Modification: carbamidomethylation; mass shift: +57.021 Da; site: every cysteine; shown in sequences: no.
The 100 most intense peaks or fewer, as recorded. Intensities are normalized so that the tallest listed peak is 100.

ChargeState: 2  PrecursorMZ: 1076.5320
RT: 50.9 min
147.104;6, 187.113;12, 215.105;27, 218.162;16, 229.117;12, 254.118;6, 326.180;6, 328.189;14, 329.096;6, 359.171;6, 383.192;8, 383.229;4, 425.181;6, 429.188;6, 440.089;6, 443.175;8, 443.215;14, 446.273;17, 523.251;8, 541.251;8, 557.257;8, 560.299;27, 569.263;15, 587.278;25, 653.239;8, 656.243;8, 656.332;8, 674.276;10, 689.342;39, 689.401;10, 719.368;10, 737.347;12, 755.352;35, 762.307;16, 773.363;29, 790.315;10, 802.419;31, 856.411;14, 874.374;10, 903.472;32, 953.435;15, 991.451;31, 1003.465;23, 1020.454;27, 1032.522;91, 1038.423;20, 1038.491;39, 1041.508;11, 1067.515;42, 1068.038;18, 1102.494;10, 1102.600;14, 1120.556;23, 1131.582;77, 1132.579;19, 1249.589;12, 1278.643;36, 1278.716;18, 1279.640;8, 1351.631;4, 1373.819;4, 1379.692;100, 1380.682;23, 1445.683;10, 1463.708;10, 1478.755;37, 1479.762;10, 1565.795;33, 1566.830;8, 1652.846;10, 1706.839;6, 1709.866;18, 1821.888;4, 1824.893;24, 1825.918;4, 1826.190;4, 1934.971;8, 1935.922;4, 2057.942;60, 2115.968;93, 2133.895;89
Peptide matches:
1. DVLDGSSVTFVETLENDLAK (99%)
Modifications: none
Molecular formula: C93H150N22O36
Calculated mass: 2151.0583 Da
Matched intensity: 56%
Backbone bonds with an ion: 15 of 19
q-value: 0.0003
Order not shown by the fragments: D1-V2, D17-K20
Fragment matches: b2 = 215.105 | internal LD = 229.117 | b3 = 328.189 | b4 = 443.215 | y5 = 560.299 | b6-H2O = 569.263 | b6 = 587.278 | y6 = 689.342 | b8-H2O = 755.352 | b8 = 773.363 | y7 = 802.419 | b9-H2O = 856.411 | y8 = 903.472 | b10-H2O = 1003.465 | y9 = 1032.522 | p-H2O++ = 1067.515 | p-NH3++ = 1068.038 | b11 = 1120.556 | y10 = 1131.582 | y10 13C = 1132.579 | b12 = 1249.589 | y11 = 1278.643 | y11 13C = 1279.640 | y12 = 1379.692 | b14-H2O = 1445.683 | b14 = 1463.708 | y13 = 1478.755 | y13 13C = 1479.762 | y14 = 1565.795 | y15 = 1652.846 | b16 = 1706.839 | y16 = 1709.866 | y17 = 1824.893

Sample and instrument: Experimental condition: organism: Hordeum vulgare; material: seed embryo; extract: phosphopeptide enrichment (HAMMOC). Proteolysis: trypsin. What were the spectra measured on? TripleTOF 5600.